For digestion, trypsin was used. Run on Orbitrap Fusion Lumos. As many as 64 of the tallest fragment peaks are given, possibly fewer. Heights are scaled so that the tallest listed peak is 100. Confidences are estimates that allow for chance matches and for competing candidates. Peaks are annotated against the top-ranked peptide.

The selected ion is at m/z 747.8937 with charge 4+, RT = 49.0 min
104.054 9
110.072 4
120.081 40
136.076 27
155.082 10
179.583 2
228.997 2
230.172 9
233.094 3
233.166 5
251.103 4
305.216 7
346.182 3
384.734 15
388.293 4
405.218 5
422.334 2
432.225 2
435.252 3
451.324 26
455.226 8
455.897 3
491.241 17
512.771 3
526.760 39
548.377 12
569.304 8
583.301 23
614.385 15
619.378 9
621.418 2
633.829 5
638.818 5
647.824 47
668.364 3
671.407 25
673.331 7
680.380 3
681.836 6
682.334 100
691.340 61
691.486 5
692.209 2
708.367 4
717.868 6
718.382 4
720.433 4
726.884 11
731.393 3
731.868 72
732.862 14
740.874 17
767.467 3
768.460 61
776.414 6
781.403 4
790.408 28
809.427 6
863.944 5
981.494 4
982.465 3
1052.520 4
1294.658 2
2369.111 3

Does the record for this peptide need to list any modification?
Yes: a TMTpro tag on the N-terminus and a TMTpro tag on K21.

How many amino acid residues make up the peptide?
Peptide length = 21 residues.

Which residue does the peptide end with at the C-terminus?
Lysine (K).

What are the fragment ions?
451.324 y1, 614.385 y2, 671.407 y3, 768.460 y4, 384.734 y4++, 680.380 b3, 809.427 b4, 405.218 b4++, 491.241 b6++, 1052.520 b7, 526.760 b7++, 583.301 b8++, 647.824 b9++, 691.340 b10++, 740.874 b11++, 790.408 b12++, 863.944 b13++, 638.818 b9-H2O++, 682.334 b10-H2O++, 731.868 b11-H2O++, 781.403 b12-H2O++, 155.082 PG internal, 233.094 YS-H2O internal, 251.103 YS internal, 104.054 imm(M), 110.072 imm(H), 120.081 imm(F), 136.076 imm(Y), 305.216 tag ion

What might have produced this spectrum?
{"[TMTpro]-HTHEGDALESVVFIYSMPGYK[TMTpro]": 0.99}